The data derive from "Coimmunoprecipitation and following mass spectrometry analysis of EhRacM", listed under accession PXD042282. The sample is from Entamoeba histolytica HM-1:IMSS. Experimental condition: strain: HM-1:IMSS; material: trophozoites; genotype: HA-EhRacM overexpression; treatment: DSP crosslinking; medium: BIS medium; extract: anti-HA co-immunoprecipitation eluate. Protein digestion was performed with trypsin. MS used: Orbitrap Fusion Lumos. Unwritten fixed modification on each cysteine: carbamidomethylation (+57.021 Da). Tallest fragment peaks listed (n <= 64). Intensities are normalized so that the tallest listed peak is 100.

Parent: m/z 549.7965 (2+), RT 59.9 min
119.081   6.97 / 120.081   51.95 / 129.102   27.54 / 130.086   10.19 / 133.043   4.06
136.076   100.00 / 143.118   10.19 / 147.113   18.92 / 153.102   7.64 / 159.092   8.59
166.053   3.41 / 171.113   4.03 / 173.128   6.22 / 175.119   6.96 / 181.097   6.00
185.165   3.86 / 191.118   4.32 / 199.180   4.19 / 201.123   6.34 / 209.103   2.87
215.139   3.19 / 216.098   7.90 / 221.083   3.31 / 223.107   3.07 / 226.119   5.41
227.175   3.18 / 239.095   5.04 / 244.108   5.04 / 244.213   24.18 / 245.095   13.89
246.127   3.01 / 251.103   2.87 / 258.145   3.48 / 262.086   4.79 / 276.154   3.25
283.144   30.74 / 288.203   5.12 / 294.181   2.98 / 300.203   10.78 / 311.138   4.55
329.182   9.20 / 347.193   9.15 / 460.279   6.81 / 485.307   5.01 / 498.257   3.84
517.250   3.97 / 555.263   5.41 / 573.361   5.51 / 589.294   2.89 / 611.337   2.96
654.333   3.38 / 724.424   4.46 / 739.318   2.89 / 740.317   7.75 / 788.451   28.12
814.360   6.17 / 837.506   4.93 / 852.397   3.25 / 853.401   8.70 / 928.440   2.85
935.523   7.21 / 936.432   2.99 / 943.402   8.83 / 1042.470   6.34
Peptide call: YFSQLLAEK, 99%
PTMs: none | Precursor mass error: +2.5 ppm | Intensity explained: 56% | Bonds covered: 7 of 8 | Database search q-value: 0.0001 | Protein match: Ras-GAP domain-containing protein (EHI_002150, B1N462) | Protein positions: 121-129 | Protein's organism: Entamoeba histolytica | Precursor neutral mass: 1097.578 Da | Order not fixed by the main ion series: S3-Q4
Peak assignments:
120.081,imm F
129.102,y1-H2O
130.086,y1-NH3
136.076,imm Y
147.113,y1
199.180,int(LL-CO)
216.098,int(SQ)
227.175,int(LL)
258.145,y2-H2O
276.154,y2
283.144,a2
311.138,b2
329.182,y3-H2O
347.193,y3
460.279,y4
573.361,y5
788.451,y7
935.523,y8
Further peaks fit a co-eluting peptide: LSYGWVECVGHADR [z=3] - y1 175.119, b2 201.123, y5 555.263, y6 654.333, y7 814.360, y8 943.402, y9 1042.470